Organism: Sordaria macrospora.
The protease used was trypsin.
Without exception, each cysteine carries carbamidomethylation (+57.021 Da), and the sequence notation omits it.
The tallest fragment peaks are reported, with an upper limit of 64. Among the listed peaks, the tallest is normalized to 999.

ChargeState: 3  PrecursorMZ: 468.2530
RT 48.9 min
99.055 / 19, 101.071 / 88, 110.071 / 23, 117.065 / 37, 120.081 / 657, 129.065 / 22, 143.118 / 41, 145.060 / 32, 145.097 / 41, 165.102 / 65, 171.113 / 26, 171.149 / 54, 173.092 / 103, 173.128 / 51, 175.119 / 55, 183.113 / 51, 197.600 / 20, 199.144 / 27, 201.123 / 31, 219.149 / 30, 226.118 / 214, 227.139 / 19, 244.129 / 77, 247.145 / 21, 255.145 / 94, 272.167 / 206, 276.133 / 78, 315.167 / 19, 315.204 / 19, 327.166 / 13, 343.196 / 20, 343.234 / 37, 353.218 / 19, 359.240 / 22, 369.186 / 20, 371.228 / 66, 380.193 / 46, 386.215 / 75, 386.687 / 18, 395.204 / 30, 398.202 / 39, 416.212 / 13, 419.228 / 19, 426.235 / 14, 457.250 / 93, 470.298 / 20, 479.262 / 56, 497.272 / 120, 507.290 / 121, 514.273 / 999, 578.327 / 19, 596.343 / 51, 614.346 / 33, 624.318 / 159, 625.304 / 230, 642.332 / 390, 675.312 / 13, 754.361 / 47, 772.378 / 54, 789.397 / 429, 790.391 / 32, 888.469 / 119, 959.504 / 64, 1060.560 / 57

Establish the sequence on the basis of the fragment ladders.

In neutral form, the 3+ precursor at m/z 468.2530 has a mass of 1401.737 Da.

Reading the y ions from the C-terminus, with water plus a proton (19.018) as the start:
y1 175.119: +156.101 = R
y2 272.167: +97.048 = P
y3 386.215: +114.048 = N
y4 457.250: +71.035 = A
y5 514.273: +57.023 = G
y6 642.332: +128.059 = Q
y7 789.397: +147.065 = F
y8 888.469: +99.072 = V
y9 959.504: +71.035 = A
y10 1060.560: +101.056 = T
Remainder from the last y ion to MH+: 342.18 = possibly R + W

b ladder as read from the N-terminus, with a proton (1.007) as the base:
b2 145.060: +144.053 = possibly G + S
b3 244.129: +99.069 = V
b4 343.196: +99.067 = V
b? 614.346: +271.150 = residues left unassigned

The steps fix [144.053 Da]VVTAVFQGANPR, where a mass stands for residues that they leave open.

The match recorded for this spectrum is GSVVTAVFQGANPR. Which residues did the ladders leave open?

- GS: calculated 144.053, observed 144.053
The peptide's calculated mass is 1401.736 Da.

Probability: 0.99
What each peak is: 514.273 -> y5; 120.081 -> immonium F; 789.397 -> y7; 642.332 -> y6; 625.304 -> y6-17; 226.118 -> b3-18; 272.167 -> y2; 497.272 -> b6-18; 888.469 -> y8; 173.092 -> int(TA); 255.145 -> y2-17; 457.250 -> y4; 101.071 -> immonium Q; 276.133 -> int(FQ); 244.129 -> b3; 386.215 -> y3; 371.228 -> int(VVTA); 959.504 -> y9; 1060.560 -> y10; 175.119 -> y1; 772.378 -> y7-17; 171.149 -> int(VV-28); 596.343 -> b7-18; 183.113 -> int(VT-18); 173.128 -> int(VT-28); 143.118 -> int(AV-28); 145.097 -> int(TA-28); 117.065 -> a2; 614.346 -> b7; 145.060 -> b2; 201.123 -> int(VT); 219.149 -> int(VF-28); 395.204 -> y7(2+); 199.144 -> int(VV); 171.113 -> int(AV); 129.065 -> int(GA); 247.145 -> int(VF); 369.186 -> y3-17; 343.196 -> b4; 419.228 -> int(TAVF); 315.204 -> a4; 386.687 -> y7-17(2+); 426.235 -> b5-18